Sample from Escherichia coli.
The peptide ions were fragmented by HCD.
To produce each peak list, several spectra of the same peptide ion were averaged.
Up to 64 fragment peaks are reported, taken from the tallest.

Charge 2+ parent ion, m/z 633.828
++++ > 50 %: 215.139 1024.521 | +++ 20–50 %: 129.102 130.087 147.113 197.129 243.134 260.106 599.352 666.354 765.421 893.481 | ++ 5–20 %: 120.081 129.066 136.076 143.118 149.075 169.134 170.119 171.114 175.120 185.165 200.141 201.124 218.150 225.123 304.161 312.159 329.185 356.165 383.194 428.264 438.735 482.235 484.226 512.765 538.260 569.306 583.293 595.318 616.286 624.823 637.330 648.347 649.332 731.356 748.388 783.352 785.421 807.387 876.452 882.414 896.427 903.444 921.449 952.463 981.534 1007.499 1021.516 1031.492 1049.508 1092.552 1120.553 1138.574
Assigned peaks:
mz,ion
143.118,int(VA-CO)
171.114,int(VA)
215.139,a2
225.123,b2-H2O
243.134,b2
260.106,int(MQ)
356.165,b3-H2O
438.735,y8-NH3++
482.235,y4
484.226,b4-H2O
512.765,y9++
569.306,y10++
583.293,b5-H2O
595.318,y5
624.823,p-H2O++
649.332,y6-NH3
666.354,y6
748.388,y7-NH3
765.421,y7
785.421,b7
876.452,y8-NH3
893.481,y8
1007.499,y9-NH3
1024.521,y9
Potential peptides:
* EIMQVALNQAK with a sodium ion in place of a proton (+21.982 Da) (unlocalised), 0.99